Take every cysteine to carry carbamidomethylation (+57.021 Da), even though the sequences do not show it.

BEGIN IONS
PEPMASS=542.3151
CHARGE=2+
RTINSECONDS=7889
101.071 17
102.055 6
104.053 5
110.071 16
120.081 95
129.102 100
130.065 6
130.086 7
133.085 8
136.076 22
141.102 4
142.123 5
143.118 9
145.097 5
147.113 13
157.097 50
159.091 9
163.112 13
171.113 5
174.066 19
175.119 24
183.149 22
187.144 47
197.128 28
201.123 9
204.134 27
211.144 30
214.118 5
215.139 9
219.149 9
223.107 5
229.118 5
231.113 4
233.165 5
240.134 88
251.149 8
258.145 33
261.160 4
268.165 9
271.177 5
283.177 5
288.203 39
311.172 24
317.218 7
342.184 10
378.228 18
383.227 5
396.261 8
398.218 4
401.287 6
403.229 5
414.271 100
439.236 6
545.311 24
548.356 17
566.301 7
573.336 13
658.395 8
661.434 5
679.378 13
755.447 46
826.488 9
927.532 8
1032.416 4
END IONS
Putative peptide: [+43.0058]-ITAPLMPLGK, 99%
Precursor mass error: -0.1 ppm
Explained intensity: 57%
Bonds covered: 9 of 9
Source protein: Laminin subunit gamma-2 (LAMC2, Q13753)
Location: 296-305
Protein's organism: Homo sapiens
Precursor neutral mass: 1082.616 Da
Stretches of unproven order: none
Peak identities: a(1) (129.102), y(4) (414.271), b(2)-H2O (240.134), b(1) (157.097), y(7) (755.447), b(2) (258.145), internal PL (211.144), y(2) (204.134), b(3)-H2O (311.172), y(5) (545.311), internal PL-CO (183.149), y(7)++ (378.228), y(1) (147.113), internal PLM (342.184), internal PLG (268.165), internal LG-CO (143.118), y(8) (826.488), y(6) (658.395), y(4)-H2O (396.261), y(9) (927.532), y(1)-NH3 (130.086), y(3) (317.218), internal PLMP (439.236), internal LG (171.113), M immonium (104.053), internal TAPL (383.227)

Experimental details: The biological source of the sample is Homo sapiens. The study compares the proteins secreted by human tracheal/bronchial epithelial cells (hBEC) and small airway epithelial cells (hSAEC), with and without RSV infection. It profiles both culture supernatants and isolated exosomes. A workflow set up in telomerase-immortalized cells was then applied to three independently derived primary cultures. The protease used was trypsin. Fragmented using HCD.